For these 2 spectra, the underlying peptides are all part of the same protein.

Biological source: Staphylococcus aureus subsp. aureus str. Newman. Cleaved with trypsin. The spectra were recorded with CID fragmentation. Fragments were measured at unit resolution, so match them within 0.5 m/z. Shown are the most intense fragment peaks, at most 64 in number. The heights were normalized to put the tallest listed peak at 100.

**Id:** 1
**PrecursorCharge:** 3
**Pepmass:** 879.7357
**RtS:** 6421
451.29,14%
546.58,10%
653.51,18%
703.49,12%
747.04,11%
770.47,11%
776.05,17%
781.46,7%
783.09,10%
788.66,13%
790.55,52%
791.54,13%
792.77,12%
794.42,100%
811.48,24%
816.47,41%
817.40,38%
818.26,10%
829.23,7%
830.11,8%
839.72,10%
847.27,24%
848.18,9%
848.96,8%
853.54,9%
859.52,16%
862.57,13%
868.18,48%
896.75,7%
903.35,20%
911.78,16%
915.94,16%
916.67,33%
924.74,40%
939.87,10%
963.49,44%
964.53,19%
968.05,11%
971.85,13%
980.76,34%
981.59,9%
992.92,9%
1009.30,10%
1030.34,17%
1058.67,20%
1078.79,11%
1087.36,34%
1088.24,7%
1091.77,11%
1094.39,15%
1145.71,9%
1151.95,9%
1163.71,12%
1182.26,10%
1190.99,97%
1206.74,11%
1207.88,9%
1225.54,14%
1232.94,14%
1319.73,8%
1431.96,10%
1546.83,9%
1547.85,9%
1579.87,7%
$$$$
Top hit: TSFENVEHNPYLDKFYSDFER, 0.99
What each peak is: 451.29 [y3], 546.58 [y8^2], 653.51 [y5], 781.46 [y12-H2O^2], 790.55 [y12^2], 816.47 [y6], 829.23 [b14-H2O^2], 911.78 [b15^2], 915.94 [y14^2], 963.49 [y7], 964.53 [y7 M+1], 980.76 [y15^2], 992.92 [b16^2], 1030.34 [y16^2], 1058.67 [b9], 1087.36 [y17^2], 1091.77 [y8], 1094.39 [b18^2], 1151.95 [y18^2], 1206.74 [y9], 1207.88 [y9 M+1], 1225.54 [y19^2], 1319.73 [y10], 1546.83 [b13], 1547.85 [b13 M+1], 1579.87 [y12]

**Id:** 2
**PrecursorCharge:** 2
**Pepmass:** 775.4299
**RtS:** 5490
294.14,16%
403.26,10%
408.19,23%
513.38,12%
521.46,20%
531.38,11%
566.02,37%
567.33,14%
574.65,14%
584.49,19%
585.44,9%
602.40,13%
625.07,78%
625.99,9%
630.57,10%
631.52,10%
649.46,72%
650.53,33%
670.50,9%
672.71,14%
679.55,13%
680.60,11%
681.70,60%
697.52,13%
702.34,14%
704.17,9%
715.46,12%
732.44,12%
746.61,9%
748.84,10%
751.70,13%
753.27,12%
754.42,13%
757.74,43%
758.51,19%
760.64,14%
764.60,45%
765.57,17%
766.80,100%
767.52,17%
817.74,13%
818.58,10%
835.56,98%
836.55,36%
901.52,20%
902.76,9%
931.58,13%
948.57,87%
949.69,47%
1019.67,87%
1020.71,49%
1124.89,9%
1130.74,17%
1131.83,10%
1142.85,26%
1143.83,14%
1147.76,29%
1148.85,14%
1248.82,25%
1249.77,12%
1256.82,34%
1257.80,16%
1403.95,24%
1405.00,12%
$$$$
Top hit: STLTQALADKLNFK, 0.99
What each peak is: 294.14 [y2], 403.26 [b4], 408.19 [y3], 513.38 [b5-H2O], 521.46 [y4], 531.38 [b5], 574.65 [y10^2], 584.49 [b6-H2O], 602.40 [b6], 625.07 [y11^2], 649.46 [y5], 650.53 [y5 M+1], 681.70 [y12^2], 697.52 [b7-H2O], 715.46 [b7], 764.60 [y6], 765.57 [y6 M+1], 766.80 [prec-H2O^2], 835.56 [y7], 836.55 [y7 M+1], 901.52 [b9], 948.57 [y8], 949.69 [y8 M+1], 1019.67 [y9], 1020.71 [y9 M+1], 1130.74 [y10-NH3], 1131.83 [y10-NH3 M+1], 1142.85 [b11], 1143.83 [b11 M+1], 1147.76 [y10], 1148.85 [y10 M+1], 1248.82 [y11], 1249.77 [y11 M+1], 1256.82 [b12], 1257.80 [b12 M+1], 1403.95 [b13], 1405.00 [b13 M+1]

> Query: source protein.
Uncharacterized protein (NWMN_0518, A0A0H3K765).

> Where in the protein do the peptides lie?
STLTQALADKLNFK (23-36), TSFENVEHNPYLDKFYSDFER (37-57).

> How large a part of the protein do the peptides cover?
Coverage = 35/220 residues = 16%.